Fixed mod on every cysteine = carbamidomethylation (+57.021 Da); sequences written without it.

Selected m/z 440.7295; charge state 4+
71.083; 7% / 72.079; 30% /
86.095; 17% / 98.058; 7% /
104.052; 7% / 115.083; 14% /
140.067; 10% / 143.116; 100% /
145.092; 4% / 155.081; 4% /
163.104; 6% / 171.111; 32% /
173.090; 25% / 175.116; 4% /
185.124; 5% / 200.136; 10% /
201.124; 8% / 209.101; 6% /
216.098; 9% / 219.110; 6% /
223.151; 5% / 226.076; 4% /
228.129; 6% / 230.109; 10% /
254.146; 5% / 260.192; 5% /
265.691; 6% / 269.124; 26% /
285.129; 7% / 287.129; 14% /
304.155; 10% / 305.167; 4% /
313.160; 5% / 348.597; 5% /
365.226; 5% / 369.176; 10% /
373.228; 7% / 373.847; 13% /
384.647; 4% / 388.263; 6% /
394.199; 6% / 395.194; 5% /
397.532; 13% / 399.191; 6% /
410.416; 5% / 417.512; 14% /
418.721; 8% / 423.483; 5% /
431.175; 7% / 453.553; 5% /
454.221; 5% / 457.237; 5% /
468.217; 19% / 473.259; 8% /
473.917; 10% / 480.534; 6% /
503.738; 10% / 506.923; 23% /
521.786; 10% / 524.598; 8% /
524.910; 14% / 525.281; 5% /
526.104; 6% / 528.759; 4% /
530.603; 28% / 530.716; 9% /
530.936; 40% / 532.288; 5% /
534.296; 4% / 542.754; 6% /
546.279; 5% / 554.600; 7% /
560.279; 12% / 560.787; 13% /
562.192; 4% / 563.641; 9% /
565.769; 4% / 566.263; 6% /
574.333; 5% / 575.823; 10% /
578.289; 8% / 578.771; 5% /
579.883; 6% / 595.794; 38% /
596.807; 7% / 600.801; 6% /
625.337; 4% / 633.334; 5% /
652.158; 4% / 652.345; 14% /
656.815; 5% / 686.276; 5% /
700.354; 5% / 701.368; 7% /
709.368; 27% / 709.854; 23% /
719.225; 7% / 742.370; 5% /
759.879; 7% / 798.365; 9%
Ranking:
* AVATNLALAHLHEDER (confidence 0.90)
Theoretical neutral mass: 1758.9013 Da
Matched intensity: 46%
Specificity: one end was not made by the enzyme
Residues the ladder does not order: A1-V2, L11-D14
Annotation: 72.079 = V immonium, 86.095 = L/I immonium, 143.116 = a2, 171.111 = b2, 175.116 = y1, 287.129 = y2-NH3, 304.155 = y2, 373.847 = y9³⁺, 397.532 = y10³⁺, 457.237 = b5, 468.217 = y7²⁺, 473.259 = b10-NH3²⁺, 503.738 = y8²⁺, 506.923 = y13³⁺, 530.603 = y14³⁺, 530.936 = y14³⁺ 13C, 560.279 = y9²⁺, 595.794 = y10²⁺, 652.345 = y11²⁺, 700.354 = y12-H2O²⁺, 709.368 = y12²⁺, 759.879 = y13²⁺, 798.365 = y6

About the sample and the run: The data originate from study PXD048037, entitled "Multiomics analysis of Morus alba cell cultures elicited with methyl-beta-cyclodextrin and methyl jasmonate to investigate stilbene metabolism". The biological source of the sample is Morus alba. Recorded for this sample: material: suspension culture cells; extract: total protein, phenol extraction, tryptic digest. Peptides were produced with trypsin as the protease. MS instrument: 6550 iFunnel Q-TOF LC/MS | fragmentation: CID.